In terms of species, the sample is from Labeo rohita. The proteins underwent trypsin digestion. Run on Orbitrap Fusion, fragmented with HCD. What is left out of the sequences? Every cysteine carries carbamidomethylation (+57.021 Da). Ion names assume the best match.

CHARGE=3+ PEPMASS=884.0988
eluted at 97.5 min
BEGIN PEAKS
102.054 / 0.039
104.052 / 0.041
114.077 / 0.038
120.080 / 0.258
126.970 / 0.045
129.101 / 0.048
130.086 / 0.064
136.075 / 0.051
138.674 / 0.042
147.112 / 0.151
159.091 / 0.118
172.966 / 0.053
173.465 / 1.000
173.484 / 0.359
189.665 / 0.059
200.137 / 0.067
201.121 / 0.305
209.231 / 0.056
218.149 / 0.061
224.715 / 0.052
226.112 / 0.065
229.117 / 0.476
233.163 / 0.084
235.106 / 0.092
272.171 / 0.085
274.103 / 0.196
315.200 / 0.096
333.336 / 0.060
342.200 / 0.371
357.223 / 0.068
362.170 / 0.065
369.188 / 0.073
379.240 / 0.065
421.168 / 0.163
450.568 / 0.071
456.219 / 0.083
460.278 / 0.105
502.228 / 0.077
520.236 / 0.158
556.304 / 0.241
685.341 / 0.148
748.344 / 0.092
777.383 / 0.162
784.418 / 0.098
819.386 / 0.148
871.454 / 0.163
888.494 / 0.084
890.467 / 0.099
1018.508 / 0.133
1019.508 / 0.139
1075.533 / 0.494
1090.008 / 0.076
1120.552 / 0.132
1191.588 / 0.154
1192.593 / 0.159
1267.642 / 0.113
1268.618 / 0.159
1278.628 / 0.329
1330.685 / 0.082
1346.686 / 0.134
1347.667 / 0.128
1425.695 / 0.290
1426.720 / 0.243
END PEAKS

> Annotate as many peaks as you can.
* 147.112 = y1
* 218.149 = y2
* 315.200 = y3
* 556.304 = y6
* 685.341 = y7
* 784.418 = y8
* 871.454 = y9
* 1018.508 = y10
* 1075.533 = y11
* 1346.686 = y14
* 274.103 = b3
* 421.168 = b4
* 520.236 = b5
* 748.344 = b7
* 819.386 = b8
* 129.101 = y1-H2O
* 130.086 = y1-NH3
* 200.137 = y2-H2O
* 201.121 = y2-NH3
* 502.228 = b5-H2O
* 362.170 = int DFV
* 102.054 = immonium E
* 120.080 = immonium F
* 1019.508 = y10 13C

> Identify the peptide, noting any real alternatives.
SADFVVEAVGDDVGTLGFSVEGPSPAK [99%]
Further peaks fit a co-eluting peptide: DLIFSDSTSELVELAK (2+, m/z 883.95): b2 229.117, b3 342.200, y8 888.494, y12 1278.628, y13 1425.695